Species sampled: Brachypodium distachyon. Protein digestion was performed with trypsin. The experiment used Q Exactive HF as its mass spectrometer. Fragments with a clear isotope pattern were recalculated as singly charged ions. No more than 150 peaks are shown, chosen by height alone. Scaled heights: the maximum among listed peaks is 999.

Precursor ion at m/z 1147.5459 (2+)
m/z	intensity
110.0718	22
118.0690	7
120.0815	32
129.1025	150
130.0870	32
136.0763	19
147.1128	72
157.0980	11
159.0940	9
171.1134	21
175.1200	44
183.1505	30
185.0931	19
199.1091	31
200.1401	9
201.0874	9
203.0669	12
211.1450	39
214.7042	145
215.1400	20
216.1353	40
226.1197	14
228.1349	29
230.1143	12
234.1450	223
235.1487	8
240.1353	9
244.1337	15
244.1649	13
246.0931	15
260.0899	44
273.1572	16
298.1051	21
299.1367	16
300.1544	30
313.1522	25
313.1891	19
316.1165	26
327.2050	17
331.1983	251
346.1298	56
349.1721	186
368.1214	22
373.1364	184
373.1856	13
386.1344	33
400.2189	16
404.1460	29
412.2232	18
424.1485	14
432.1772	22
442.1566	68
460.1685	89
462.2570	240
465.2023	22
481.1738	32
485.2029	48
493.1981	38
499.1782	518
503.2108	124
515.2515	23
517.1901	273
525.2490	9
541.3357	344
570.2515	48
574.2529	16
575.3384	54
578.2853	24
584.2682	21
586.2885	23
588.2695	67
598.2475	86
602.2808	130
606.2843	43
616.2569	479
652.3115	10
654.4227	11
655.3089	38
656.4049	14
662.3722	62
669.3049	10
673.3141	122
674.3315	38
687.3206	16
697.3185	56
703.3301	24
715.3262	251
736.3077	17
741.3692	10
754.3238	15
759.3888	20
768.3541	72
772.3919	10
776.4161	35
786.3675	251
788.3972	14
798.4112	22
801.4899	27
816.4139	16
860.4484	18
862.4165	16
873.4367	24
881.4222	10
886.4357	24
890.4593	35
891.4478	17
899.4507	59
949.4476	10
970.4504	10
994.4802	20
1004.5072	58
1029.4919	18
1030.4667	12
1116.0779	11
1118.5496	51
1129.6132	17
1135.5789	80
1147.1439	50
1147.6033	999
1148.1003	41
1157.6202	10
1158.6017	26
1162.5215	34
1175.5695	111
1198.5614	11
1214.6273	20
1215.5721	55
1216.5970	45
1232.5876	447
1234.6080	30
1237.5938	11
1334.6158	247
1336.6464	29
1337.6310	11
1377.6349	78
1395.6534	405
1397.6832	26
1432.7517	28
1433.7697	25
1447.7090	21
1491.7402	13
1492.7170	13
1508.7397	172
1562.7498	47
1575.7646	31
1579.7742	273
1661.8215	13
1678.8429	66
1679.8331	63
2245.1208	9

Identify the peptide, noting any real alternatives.
(+42.01)-ASDGSGVVALYGGNNNNSILDSK
ID confidence: confident, 99%

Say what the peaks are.
y1 = 147.1128 | y2 = 234.1450 | y3 = 349.1721 | y4 = 462.2570 | y5 = 575.3384 | y6 = 662.3722 | y7 = 776.4161 | y8 = 890.4593 | y9 = 1004.5072 | y10 = 1118.5496 | y11 = 1175.5695 | y12 = 1232.5876 | y13 = 1395.6534 | y14 = 1508.7397 | y15 = 1579.7742 | y16 = 1678.8429 | b2 = 201.0874 | b3 = 316.1165 | b4 = 373.1364 | b5 = 460.1685 | b6 = 517.1901 | b7 = 616.2569 | b8 = 715.3262 | b9 = 786.3675 | b10 = 899.4507 | y1-H2O = 129.1025 | y1-NH3 = 130.0870 | y2-H2O = 216.1353 | y7-NH3 = 759.3888 | y8-NH3 = 873.4367 | y12-NH3 = 1215.5721 | y13-H2O = 1377.6349 | y15-NH3 = 1562.7498 | y16-NH3 = 1661.8215 | b3-H2O = 298.1051 | b5-H2O = 442.1566 | b6-H2O = 499.1782 | b7-H2O = 598.2475 | b8-H2O = 697.3185 | b9-H2O = 768.3541 | internal GV = 157.0980 | internal VA = 171.1134 | internal SD = 203.0669 | internal SDG = 260.0899 | internal GVVA = 327.2050 | imm. Y = 136.0763 | y2+i = 235.1487 | y16+i = 1679.8331

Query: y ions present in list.
y1, y2, y3, y4, y5, y6, y7, y8, y9, y10, y11, y12, y13, y14, y15 and y16.

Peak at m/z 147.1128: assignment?
The ion observed at m/z 147.1128 is y1. It represents the last residue (K), charge 1+.

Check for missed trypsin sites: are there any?
None.